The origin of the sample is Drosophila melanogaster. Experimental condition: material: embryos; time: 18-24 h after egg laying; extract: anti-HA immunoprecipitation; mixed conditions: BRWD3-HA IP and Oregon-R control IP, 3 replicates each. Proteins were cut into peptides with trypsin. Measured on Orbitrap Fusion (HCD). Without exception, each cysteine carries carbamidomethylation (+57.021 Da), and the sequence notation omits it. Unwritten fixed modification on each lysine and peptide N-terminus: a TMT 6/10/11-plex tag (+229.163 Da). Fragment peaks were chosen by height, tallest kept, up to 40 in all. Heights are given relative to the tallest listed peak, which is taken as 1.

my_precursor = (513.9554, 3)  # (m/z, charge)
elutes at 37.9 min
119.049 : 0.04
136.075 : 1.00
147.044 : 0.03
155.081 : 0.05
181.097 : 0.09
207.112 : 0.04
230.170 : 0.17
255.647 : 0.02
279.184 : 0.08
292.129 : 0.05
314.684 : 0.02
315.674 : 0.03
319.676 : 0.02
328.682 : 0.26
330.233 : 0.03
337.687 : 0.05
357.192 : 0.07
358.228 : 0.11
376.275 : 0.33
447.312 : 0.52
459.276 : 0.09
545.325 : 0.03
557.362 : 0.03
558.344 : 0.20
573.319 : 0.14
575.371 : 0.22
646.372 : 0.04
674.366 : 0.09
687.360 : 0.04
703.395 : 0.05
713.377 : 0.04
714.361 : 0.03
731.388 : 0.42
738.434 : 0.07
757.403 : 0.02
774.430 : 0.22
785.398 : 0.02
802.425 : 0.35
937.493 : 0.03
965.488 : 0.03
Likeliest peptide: QTNTGAYQAK - firm
Chemical formula: C61[13C]8H112N16[15N]2O21; Calculated monoisotopic mass: 1538.8459 Da; Matched intensity: 83%; Cleavages seen: 9 of 9; From protein: Dolichyl-diphosphooligosaccharide--protein glycosyltransferase 48 kDa subunit (Ost48, Q24319); Precursor neutral mass: 1538.844 Da
Ion assignments: y1 +K at 376.28, y2 +A at 447.31, y3 +Q at 575.37, y4 +Y at 738.43, b1 +Q at 358.23, b2 +T at 459.28, b3 +N at 573.32, b4 +T at 674.37, b5 +G at 731.39, b6 +A at 802.43, b7 +Y at 965.49, y3-H2O at 557.36, y3-NH3 at 558.34, b5-H2O at 713.38, b5-NH3 at 714.36, b6-NH3 at 785.40, a1 at 330.23, a3 at 545.33, a4 at 646.37, a5 at 703.40, a6 at 774.43, a7 at 937.49, int(YQ) at 292.13, imm Y at 136.08, intact tag at 230.17